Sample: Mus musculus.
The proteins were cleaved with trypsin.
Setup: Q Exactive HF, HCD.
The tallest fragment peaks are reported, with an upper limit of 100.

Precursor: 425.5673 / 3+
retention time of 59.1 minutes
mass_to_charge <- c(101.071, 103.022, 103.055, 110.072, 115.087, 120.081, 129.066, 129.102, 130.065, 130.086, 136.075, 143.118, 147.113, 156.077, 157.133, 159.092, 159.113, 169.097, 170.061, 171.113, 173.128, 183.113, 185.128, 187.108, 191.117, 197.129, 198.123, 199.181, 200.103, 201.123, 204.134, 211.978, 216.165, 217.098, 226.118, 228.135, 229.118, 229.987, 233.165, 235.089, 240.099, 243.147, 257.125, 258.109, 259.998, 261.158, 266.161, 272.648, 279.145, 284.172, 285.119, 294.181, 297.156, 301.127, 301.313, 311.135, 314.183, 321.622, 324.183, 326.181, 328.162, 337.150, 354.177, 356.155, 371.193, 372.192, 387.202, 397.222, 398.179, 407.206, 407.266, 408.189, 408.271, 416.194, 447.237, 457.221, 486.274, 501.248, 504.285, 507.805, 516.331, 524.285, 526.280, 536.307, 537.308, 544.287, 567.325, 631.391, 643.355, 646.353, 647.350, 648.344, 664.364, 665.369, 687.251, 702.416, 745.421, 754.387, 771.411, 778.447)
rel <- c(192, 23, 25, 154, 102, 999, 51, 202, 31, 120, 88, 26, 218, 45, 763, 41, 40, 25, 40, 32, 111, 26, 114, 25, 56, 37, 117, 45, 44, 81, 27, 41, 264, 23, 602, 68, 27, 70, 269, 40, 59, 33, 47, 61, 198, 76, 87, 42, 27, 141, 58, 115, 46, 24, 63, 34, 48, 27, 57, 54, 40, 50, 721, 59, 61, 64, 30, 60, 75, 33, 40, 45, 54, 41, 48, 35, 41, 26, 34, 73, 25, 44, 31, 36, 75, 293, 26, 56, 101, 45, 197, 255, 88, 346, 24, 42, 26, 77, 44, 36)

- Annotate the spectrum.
  imm Q = 101.071, imm H = 110.072, imm F = 120.081, y1-H2O = 129.102, y1-NH3 = 130.086, imm Y = 136.075, y1 = 147.113, a2 = 233.165, b2-H2O = 243.147, b2 = 261.158, y2-H2O = 266.161, y4++ = 272.648, y2 = 284.172, b4-H2O = 387.202, int PYH = 398.179, y3 = 447.237, b5-H2O = 486.274, b5 = 504.285, y4-H2O = 526.280, y4 = 544.287, y5 = 643.355, y6-NH3 = 754.387, y6 = 771.411

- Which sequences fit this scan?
  FLGSVQVPYHK [very strong]

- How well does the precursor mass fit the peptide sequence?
  Referenced to the computed m/z of 425.5679, the error is -1.4 ppm.